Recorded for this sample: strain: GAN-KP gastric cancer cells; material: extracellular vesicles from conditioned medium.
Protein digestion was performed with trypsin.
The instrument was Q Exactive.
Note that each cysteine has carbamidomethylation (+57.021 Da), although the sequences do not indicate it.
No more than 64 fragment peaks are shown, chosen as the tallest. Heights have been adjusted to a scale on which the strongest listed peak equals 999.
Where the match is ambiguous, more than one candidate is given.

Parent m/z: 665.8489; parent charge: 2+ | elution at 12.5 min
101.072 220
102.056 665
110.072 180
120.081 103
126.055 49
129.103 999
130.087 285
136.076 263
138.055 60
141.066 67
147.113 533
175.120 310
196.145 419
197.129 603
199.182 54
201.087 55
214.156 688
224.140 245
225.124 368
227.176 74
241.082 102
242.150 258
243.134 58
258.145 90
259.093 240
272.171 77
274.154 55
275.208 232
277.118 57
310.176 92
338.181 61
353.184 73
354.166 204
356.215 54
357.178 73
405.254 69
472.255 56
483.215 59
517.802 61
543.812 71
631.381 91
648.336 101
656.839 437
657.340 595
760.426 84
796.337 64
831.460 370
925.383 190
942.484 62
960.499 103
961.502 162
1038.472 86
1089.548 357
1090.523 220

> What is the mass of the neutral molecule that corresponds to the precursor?
The expression (m/z − 1.00728) × 2 evaluates to 1329.683 Da.

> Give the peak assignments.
{"101.07": "a(1)", "102.06": "immonium E", "129.10": "y(1)-H2O", "130.09": "y(1)-NH3", "147.11": "y(1)", "201.09": "int EA", "214.16": "a(2)", "224.14": "b(2)-H2O", "225.12": "b(2)-NH3", "241.08": "int EE-H2O", "242.15": "b(2)", "243.13": "int LE", "259.09": "int EE", "275.21": "y(2)", "353.18": "b(3)-H2O", "354.17": "b(3)-NH3", "357.18": "int NEL", "483.22": "b(4)-NH3", "631.38": "y(5)", "656.84": "parent-H2O 2+", "657.34": "parent-NH3 2+", "760.43": "y(6)", "831.46": "y(7)", "925.38": "b(8)-H2O", "942.48": "y(8)-H2O", "960.50": "y(8)", "1038.47": "b(9)-H2O", "1089.55": "y(9)"}

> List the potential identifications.
QLEEAENELKK
ID confidence: 99%
Close rivals: none

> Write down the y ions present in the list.
y1, y2, y5, y6, y7, y8 and y9.